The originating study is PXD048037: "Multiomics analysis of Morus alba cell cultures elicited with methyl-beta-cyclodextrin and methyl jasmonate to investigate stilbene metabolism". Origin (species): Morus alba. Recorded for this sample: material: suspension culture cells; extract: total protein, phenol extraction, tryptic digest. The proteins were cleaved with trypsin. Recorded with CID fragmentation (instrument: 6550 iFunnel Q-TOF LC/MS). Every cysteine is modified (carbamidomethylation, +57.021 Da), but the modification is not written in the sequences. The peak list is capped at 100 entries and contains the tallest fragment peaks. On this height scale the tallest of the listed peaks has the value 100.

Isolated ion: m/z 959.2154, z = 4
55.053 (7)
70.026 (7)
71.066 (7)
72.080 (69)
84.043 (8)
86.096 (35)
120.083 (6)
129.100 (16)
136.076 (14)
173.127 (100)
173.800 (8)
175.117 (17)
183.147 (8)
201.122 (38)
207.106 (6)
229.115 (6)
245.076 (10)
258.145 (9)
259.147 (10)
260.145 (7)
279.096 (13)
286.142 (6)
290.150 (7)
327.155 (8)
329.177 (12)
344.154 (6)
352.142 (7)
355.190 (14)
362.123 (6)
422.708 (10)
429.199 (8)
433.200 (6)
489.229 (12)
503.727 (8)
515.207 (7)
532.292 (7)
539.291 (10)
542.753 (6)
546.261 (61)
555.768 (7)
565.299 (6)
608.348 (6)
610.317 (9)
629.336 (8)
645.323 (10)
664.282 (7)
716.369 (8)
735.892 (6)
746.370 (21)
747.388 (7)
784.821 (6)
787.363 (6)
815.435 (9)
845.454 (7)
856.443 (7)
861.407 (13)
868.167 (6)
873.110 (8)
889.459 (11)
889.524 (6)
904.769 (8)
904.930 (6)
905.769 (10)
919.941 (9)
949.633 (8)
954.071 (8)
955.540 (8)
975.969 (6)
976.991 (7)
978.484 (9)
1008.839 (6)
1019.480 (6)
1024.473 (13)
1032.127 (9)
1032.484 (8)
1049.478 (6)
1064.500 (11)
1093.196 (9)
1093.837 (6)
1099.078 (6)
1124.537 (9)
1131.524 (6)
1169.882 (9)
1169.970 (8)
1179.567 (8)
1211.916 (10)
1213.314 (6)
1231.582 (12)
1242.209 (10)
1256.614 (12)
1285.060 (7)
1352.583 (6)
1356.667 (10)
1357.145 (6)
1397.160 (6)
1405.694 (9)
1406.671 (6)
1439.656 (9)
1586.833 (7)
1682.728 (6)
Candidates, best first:
1) SLGADLAIDYTKENFEDLPEKFDVVYDTVGQADR, good, 90%
Elemental formula: C170H257N41O60
Cleavages seen: 13 of 33
Protein: Quinone oxidoreductase-like protein (L484_020497, W9S0M4)
Residues: 208-241
Residues whose order the peaks leave open: S1-L2, D5-L6, A7-D9, Y10-L18, P19-V25, G30-A32
Labelled peaks:
m/z 72.080: imm V
m/z 86.096: imm L/I
m/z 120.083: imm F
m/z 136.076: imm Y
m/z 173.127: a2
m/z 175.117: y1
m/z 201.122: b2
m/z 245.076: ED internal
m/z 258.145: b3
m/z 279.096: DY internal
m/z 290.150: y2
m/z 329.177: b4
m/z 344.154: y3-NH3
m/z 503.727: y9-H2O++
m/z 539.291: b6-H2O
m/z 546.261: y5
m/z 610.317: b7-H2O
m/z 645.323: y6
m/z 746.370: y7
m/z 856.443: b9
m/z 861.407: y8
m/z 919.941: y16++
m/z 1024.473: y9
m/z 1093.196: y28+++
m/z 1211.916: y32+++
m/z 1397.160: b25-NH3++
m/z 1405.694: b25++